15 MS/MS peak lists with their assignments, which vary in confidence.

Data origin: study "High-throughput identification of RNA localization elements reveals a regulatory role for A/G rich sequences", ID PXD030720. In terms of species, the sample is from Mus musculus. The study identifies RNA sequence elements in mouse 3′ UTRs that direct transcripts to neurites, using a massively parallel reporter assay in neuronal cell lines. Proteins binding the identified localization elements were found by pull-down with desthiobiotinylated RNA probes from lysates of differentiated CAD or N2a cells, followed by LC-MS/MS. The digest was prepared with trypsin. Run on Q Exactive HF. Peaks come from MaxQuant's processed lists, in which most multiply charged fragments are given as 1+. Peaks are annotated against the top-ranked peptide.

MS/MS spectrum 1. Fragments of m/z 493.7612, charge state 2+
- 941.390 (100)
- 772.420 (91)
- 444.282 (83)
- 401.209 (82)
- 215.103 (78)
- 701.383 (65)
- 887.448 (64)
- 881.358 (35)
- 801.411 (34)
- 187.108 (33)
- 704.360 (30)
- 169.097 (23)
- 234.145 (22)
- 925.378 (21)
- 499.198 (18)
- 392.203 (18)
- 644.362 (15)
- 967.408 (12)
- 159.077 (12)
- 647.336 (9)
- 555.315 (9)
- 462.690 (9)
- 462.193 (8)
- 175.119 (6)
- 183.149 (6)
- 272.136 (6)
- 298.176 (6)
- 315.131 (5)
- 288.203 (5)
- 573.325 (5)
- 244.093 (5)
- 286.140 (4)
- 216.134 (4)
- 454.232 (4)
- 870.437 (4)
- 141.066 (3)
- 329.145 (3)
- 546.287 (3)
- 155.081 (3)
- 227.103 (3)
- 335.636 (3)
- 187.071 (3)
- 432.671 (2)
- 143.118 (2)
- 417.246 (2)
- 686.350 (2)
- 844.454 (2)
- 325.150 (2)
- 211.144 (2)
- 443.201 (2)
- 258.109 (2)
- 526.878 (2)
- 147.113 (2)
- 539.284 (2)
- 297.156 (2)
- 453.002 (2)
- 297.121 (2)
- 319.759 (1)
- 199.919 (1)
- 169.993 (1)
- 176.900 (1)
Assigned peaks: y8 = 772.420, y4 = 444.282, b2 = 215.103, y7 = 701.383, y9 = 887.448, a2 = 187.108, y2 = 234.145, y6 = 644.362, internal DA-CO = 159.077, y5-H2O = 555.315, internal PI-CO = 183.149, internal PIS = 298.176, internal DAGA = 315.131, y5 = 573.325, internal DAG = 244.093, b3 = 286.140, y2-H2O = 216.134, internal AGAE = 329.145, internal EP = 227.103, internal DA = 187.071, b4-H2O = 325.150, internal PI = 211.144, internal GAE = 258.109, y1 = 147.113
Rank 1: VDAGAEPISK
Chance of being right: 0.99
Other possibilities: -
Matched intensity: 53%
Cleavages seen: 8 of 9
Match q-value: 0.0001
Neutral mass: 985.508 Da

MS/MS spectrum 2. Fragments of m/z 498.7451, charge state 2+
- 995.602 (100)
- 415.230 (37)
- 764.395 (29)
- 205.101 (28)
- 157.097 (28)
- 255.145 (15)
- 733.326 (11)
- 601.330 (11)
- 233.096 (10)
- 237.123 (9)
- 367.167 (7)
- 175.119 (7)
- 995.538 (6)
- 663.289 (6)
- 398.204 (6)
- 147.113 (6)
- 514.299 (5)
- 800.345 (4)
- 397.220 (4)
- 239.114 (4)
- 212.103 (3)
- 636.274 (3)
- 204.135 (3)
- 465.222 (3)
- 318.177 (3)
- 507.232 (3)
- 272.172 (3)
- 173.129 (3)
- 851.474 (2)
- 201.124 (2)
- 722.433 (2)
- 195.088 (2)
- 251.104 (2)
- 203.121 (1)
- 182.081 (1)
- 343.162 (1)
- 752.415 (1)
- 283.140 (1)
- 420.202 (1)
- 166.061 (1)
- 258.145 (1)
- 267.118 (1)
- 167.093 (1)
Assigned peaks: y4 = 415.230, y7 = 764.395, a2 = 205.101, y6 = 601.330, b2 = 233.096, y4-NH3 = 398.204, y1 = 147.113, y5 = 514.299, y4-H2O = 397.220, y2 = 204.135, y3 = 318.177
Rank 1: TMYSVPNGK
Chance of being right: 0.99
Other possibilities: -
Matched intensity: 38%
Cleavages seen: 7 of 8
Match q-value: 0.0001
Neutral mass: 995.476 Da

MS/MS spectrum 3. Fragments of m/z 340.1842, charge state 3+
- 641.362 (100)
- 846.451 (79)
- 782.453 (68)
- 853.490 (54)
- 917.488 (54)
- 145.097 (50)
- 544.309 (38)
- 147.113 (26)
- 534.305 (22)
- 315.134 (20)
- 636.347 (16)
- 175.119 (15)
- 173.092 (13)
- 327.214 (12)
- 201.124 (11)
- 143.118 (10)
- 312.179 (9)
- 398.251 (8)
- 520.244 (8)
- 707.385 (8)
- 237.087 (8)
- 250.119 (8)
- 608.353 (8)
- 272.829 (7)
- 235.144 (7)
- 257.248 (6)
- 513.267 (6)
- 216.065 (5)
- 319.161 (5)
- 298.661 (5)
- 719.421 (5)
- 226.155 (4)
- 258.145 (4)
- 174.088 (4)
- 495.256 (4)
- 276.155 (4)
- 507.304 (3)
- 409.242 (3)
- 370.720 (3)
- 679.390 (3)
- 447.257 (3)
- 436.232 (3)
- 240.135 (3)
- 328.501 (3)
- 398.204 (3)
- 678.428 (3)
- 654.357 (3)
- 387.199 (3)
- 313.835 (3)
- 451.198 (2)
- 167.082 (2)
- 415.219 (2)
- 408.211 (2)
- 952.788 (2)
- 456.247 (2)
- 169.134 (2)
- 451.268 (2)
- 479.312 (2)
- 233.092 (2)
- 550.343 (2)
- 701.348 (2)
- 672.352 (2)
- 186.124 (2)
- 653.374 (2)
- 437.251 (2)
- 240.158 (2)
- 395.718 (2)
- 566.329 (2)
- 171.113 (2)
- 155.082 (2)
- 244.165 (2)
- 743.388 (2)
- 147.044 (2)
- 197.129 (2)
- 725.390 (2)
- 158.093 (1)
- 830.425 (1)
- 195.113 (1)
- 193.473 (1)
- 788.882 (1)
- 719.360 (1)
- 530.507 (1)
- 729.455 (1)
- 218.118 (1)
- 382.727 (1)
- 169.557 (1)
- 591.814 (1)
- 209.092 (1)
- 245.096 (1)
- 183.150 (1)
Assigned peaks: y7 = 846.451, y7-CH4SO = 782.453, y8-CH4SO = 853.490, y8 = 917.488, a2 = 145.097, y1 = 147.113, b2 = 173.092, internal GLR = 327.214, internal AGLR = 398.251, y4 = 520.244, y2-H2O = 258.145, y2 = 276.155, b7-CH4SO = 679.390, y7-NH3++ = 415.219, y4-CH4SO = 456.247, b2-H2O = 155.082, b7 = 743.388
Rank 1: TAGLRPM[Oxidation]EK
Chance of being right: 0.80
Other possibilities: none of these [0.20]
Neutral mass: 1017.531 Da

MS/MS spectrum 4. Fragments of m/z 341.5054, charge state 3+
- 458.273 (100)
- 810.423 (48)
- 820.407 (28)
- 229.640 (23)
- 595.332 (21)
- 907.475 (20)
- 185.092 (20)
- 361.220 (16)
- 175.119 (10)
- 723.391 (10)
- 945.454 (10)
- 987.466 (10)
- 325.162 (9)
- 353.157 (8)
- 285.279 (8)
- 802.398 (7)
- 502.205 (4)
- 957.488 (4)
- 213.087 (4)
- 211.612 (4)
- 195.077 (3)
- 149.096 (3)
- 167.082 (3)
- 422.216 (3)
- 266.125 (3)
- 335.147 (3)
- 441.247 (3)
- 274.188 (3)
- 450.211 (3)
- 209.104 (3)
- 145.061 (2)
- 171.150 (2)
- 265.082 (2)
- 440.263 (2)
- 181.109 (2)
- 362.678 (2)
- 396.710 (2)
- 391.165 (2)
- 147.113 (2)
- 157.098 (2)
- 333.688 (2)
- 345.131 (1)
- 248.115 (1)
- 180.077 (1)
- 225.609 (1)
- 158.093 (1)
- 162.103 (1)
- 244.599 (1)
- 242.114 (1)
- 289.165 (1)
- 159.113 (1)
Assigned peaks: y4 = 458.273, y8 = 810.423, y4++ = 229.640, y5 = 595.332, y9 = 907.475, a2 = 185.092, y3 = 361.220, y1 = 175.119, y7 = 723.391, internal SGAH = 353.157, b2 = 213.087, b2-H2O = 195.077, internal GAH = 266.125, y4-NH3 = 441.247, y2 = 274.188, internal PSGAH = 450.211, internal AH = 209.104, internal SG = 145.061, y4-H2O = 440.263, internal AH-CO = 181.109, y8-H2O++ = 396.710, y6++ = 333.688, y1-NH3 = 158.093, internal PSG = 242.114, y5-H2O++ = 289.165
Rank 1: DPSGAHPSVR
Chance of being right: 0.99
Other possibilities: -
Matched intensity: 73%
Cleavages seen: 9 of 9
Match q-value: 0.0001
Neutral mass: 1021.494 Da

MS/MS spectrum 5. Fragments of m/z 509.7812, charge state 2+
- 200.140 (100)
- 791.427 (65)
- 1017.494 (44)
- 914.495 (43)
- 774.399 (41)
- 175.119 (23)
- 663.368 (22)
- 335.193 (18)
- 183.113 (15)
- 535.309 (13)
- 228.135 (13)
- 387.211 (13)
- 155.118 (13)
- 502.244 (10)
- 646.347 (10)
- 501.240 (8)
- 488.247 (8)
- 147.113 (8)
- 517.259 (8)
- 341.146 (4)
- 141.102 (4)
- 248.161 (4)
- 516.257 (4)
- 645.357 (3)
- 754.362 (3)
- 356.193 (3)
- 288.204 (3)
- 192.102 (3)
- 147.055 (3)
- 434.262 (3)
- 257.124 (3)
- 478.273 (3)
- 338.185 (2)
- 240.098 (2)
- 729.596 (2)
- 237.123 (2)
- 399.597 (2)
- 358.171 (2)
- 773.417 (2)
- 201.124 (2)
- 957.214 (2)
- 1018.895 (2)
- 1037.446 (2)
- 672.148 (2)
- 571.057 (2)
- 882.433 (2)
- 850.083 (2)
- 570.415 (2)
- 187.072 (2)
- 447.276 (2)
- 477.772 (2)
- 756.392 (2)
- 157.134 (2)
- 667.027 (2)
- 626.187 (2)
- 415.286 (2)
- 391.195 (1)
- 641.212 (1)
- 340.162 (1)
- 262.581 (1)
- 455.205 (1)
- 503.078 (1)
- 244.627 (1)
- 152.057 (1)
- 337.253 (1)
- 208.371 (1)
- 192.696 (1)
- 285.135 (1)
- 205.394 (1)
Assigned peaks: a2 = 200.140, y7 = 791.427, y7-NH3 = 774.399, y6 = 663.368, y3 = 335.193, internal TV-H2O = 183.113, y5 = 535.309, b2 = 228.135, y7-H2O++ = 387.211, y6-NH3 = 646.347, y1 = 147.113, y2 = 248.161, y6-H2O = 645.357, b3 = 356.193, y4 = 434.262, internal QQ = 257.124, b3-H2O = 338.185, internal QQT = 358.171, y7-H2O = 773.417, internal TV = 201.124, internal QQT-H2O = 340.162
Rank 1: NIQQTVSTK
Chance of being right: 0.99
Other possibilities: -
Matched intensity: 60%
Cleavages seen: 7 of 8
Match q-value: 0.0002
Neutral mass: 1017.548 Da

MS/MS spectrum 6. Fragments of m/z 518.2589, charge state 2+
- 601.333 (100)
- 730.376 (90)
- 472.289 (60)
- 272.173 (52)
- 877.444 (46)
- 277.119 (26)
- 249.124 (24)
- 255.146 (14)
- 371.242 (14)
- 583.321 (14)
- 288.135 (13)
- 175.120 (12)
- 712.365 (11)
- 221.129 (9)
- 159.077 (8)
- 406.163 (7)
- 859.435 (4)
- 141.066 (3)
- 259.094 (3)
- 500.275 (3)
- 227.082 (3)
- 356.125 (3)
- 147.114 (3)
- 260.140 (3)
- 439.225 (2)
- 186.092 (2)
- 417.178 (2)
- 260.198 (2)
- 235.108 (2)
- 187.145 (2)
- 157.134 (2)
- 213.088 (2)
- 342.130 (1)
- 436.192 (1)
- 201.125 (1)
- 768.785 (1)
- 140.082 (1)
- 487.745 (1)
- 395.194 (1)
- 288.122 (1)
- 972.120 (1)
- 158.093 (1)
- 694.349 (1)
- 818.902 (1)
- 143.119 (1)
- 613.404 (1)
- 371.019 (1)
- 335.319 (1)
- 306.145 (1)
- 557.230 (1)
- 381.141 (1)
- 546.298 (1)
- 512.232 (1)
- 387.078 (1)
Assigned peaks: y5 = 601.333, y6 = 730.376, y4 = 472.289, y2 = 272.173, y7 = 877.444, internal FE = 277.119, internal TF = 249.124, y2-NH3 = 255.146, y3 = 371.242, y5-H2O = 583.321, b3-H2O = 288.135, y1 = 175.120, y6-H2O = 712.365, internal TF-CO = 221.129, b2 = 159.077, internal FEE = 406.163, y7-H2O = 859.435, b2-H2O = 141.066, internal EE = 259.094, y7++ = 439.225, b4-H2O = 417.178, internal TV = 201.125, y1-NH3 = 158.093, b3 = 306.145
Rank 1: GTFEETVPR
Chance of being right: 0.99
Other possibilities: -
Matched intensity: 92%
Cleavages seen: 7 of 8
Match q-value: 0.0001
Neutral mass: 1034.503 Da

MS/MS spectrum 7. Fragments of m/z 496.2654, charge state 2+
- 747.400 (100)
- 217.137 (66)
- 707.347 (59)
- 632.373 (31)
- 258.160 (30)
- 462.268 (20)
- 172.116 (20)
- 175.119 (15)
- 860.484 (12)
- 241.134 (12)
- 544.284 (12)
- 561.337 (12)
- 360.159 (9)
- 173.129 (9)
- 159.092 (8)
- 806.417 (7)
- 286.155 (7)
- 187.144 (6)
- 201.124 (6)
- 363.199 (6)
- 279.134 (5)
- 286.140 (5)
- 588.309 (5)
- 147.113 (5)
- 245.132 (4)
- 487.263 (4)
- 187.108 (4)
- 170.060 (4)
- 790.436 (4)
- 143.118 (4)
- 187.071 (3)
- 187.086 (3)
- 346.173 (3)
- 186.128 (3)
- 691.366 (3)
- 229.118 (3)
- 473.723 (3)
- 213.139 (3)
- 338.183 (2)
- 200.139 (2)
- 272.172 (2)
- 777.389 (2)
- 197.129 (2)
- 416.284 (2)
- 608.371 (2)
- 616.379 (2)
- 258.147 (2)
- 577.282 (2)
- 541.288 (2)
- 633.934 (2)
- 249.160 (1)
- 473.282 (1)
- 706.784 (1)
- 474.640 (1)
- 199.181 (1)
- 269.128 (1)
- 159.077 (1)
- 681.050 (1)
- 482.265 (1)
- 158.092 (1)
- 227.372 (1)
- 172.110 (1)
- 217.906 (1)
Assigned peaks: y7 = 747.400, a2 = 217.137, y6 = 632.373, y4 = 462.268, y1 = 175.119, y8 = 860.484, y5 = 561.337, b3 = 360.159, internal VT-CO = 173.129, internal VT = 201.124, y3 = 363.199, internal DAV = 286.140, b2 = 245.132, prec-H2O++ = 487.263, internal DA = 187.071, y3-NH3 = 346.173, internal ID = 229.118, internal DA-CO = 159.077, y1-NH3 = 158.092
Rank 1: MIDAVVTSR
Chance of being right: 0.99
Other possibilities: -
Matched intensity: 56%
Cleavages seen: 7 of 8
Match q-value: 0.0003
Neutral mass: 990.516 Da

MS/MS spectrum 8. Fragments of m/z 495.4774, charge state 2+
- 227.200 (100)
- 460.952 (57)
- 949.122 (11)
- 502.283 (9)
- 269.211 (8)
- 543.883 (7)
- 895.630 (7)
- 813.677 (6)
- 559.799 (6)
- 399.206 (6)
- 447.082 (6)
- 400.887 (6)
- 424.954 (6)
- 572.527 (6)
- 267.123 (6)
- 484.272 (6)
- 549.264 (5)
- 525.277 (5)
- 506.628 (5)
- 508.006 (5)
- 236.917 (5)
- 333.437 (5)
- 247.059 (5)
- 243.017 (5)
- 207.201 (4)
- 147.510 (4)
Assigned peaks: none
Rank 1: unidentified
Neutral mass: 988.940 Da

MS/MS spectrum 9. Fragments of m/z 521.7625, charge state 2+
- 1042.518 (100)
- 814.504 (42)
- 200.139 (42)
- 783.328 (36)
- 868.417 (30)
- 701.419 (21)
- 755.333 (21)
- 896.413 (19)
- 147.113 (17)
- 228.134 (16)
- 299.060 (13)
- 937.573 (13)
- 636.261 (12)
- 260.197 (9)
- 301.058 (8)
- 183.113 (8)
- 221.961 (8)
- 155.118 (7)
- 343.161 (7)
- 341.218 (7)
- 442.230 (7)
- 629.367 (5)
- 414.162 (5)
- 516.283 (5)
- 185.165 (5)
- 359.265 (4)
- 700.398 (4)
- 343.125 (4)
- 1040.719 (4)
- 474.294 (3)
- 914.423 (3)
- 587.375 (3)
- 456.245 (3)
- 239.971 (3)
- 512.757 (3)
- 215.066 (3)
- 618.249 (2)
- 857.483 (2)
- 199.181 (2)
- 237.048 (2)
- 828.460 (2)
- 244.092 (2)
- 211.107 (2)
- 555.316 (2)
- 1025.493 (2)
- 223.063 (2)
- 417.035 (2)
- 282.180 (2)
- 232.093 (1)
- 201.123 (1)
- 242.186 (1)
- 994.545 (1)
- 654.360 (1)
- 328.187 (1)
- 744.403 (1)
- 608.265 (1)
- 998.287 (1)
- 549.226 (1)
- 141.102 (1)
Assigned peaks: none
Rank 1: no confident match
Neutral mass: 1041.510 Da

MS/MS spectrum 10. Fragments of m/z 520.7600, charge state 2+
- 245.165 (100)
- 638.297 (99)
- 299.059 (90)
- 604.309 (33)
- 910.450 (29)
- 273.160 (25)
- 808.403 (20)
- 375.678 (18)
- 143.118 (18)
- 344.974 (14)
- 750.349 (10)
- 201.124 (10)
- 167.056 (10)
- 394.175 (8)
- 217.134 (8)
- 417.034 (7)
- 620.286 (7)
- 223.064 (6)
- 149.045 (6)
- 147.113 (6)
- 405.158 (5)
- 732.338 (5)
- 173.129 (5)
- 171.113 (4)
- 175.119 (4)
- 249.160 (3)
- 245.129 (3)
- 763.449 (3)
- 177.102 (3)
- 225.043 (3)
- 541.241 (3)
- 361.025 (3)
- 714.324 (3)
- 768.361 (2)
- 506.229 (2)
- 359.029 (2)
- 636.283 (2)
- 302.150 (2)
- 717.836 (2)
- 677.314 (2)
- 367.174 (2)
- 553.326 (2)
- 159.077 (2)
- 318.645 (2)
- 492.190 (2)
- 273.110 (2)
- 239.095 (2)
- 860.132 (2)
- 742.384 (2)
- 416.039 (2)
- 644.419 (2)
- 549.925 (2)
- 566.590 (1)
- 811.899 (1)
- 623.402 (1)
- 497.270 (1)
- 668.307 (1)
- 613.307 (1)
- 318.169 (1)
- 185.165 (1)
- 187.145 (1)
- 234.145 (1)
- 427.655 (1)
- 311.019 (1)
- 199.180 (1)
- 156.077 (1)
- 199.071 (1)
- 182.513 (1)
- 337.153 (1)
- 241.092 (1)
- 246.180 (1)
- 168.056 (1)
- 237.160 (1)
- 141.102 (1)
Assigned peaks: none
Rank 1: not identified
Neutral mass: 1039.505 Da

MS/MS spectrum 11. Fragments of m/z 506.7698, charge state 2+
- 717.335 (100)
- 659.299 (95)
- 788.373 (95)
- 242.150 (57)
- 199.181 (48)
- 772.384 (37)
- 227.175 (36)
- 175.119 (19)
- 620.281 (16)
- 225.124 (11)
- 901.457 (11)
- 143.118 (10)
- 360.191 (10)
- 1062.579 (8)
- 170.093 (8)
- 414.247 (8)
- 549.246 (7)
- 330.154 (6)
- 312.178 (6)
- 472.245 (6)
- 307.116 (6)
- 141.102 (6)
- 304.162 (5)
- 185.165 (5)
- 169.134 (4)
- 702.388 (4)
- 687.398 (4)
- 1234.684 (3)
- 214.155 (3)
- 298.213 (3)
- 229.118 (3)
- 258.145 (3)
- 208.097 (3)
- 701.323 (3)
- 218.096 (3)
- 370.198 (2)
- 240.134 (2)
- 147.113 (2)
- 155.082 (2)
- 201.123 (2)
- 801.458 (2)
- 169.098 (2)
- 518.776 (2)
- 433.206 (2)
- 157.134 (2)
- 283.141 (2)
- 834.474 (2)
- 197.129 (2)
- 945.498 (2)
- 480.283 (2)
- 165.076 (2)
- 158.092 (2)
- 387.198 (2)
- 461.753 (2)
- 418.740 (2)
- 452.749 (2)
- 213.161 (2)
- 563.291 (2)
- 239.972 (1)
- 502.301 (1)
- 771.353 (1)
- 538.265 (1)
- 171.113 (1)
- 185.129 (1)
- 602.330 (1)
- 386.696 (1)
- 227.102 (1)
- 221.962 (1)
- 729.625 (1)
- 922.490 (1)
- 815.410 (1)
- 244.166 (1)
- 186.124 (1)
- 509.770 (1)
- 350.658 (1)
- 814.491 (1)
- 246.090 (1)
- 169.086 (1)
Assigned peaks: none
Rank 1: no peptide assigned
Neutral mass: 1011.525 Da

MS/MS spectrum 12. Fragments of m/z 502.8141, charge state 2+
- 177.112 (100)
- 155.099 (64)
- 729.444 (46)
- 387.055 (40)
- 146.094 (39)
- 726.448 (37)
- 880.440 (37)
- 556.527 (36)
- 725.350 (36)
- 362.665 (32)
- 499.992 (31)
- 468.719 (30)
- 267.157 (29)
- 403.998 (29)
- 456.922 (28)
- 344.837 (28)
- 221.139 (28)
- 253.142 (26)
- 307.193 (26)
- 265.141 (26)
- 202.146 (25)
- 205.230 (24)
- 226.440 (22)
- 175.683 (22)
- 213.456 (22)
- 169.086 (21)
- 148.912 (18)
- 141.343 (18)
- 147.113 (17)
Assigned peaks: none
Rank 1: unidentified
Neutral mass: 1003.614 Da

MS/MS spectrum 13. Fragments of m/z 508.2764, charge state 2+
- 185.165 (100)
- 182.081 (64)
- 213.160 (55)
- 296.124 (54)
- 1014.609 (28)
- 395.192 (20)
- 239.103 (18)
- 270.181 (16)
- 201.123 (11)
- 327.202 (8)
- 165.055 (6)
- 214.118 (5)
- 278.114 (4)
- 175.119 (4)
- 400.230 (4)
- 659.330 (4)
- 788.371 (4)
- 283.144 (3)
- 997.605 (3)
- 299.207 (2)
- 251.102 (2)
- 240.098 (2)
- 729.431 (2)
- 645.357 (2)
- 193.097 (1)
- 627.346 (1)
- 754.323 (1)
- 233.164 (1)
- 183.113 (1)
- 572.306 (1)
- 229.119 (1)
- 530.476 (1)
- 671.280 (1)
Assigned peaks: none
Rank 1: no confident match
Neutral mass: 1014.538 Da

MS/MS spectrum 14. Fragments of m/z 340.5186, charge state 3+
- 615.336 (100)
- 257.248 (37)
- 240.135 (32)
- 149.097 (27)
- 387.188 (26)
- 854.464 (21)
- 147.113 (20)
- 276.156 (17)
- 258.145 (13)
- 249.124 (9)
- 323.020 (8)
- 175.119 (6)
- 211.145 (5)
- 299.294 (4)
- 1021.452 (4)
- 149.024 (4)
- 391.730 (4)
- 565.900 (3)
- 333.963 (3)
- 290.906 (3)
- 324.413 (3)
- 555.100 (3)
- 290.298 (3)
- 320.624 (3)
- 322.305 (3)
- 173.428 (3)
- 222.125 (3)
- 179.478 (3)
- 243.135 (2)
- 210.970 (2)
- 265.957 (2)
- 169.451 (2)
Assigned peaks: none
Rank 1: unassigned
Neutral mass: 1018.534 Da

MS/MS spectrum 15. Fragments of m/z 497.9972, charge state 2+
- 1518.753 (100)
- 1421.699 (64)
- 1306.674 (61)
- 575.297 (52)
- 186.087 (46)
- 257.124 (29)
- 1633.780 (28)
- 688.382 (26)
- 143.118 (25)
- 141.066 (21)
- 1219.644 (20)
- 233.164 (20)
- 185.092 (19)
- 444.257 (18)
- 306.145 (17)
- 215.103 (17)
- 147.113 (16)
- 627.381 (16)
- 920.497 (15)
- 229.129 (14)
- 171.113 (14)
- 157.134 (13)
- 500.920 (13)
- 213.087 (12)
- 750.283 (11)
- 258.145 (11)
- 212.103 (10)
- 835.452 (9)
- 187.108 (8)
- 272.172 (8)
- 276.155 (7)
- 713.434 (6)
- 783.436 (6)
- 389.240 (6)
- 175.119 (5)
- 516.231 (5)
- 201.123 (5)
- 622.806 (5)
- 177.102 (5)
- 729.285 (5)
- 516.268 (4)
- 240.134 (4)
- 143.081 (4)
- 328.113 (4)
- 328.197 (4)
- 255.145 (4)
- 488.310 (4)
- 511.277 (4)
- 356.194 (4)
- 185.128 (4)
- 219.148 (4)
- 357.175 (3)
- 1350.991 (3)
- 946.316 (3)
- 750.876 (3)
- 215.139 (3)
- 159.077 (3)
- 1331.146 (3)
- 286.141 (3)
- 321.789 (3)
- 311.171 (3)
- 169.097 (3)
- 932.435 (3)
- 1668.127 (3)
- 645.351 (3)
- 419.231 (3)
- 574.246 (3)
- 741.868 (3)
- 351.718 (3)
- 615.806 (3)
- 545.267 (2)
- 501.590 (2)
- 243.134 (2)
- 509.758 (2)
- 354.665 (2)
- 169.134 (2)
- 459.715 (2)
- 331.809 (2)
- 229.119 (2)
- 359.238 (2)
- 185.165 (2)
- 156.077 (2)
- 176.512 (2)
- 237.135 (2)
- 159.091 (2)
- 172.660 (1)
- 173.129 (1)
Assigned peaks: none
Rank 1: unidentified
Neutral mass: 993.980 Da